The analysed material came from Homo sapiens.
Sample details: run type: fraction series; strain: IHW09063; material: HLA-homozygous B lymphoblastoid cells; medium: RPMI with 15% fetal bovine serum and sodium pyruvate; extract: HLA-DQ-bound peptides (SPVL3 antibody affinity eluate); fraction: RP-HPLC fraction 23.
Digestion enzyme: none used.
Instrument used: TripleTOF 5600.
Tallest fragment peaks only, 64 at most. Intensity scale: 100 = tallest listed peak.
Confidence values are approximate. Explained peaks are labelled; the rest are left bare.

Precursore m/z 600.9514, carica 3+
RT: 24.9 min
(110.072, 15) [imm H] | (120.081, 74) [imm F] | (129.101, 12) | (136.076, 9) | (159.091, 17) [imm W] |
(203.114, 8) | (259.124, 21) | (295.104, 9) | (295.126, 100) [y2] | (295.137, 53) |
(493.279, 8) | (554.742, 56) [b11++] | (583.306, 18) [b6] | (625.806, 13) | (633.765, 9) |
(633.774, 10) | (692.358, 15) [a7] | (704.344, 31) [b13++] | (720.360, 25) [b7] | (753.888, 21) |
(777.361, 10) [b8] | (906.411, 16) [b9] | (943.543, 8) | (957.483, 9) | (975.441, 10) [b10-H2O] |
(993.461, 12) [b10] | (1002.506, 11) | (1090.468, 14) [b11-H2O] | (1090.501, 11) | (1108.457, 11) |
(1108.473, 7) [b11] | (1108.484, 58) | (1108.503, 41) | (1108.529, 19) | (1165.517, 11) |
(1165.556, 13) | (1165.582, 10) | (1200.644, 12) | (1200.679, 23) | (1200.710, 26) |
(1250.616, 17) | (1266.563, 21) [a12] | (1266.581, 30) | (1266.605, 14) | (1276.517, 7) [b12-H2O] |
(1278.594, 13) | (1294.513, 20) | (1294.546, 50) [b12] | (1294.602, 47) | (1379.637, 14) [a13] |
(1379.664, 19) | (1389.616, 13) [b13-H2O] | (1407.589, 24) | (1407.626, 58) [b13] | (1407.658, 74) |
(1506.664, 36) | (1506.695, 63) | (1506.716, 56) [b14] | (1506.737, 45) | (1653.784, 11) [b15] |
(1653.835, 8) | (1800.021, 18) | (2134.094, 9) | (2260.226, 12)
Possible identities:
1. RPSGANHGESDWLVFE [99%]
Modified residues: none; Monoisotopic mass: 1799.8227 Da; Precursor mass error: +5.4 ppm; Share of listed intensity explained: 42%; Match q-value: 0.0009; From protein: Roundabout homolog 1 (ROBO1, Q9Y6N7); Residues: 712-727; Species: Homo sapiens; Neutral mass: 1799.832 Da; Order taken from the database: R1-N6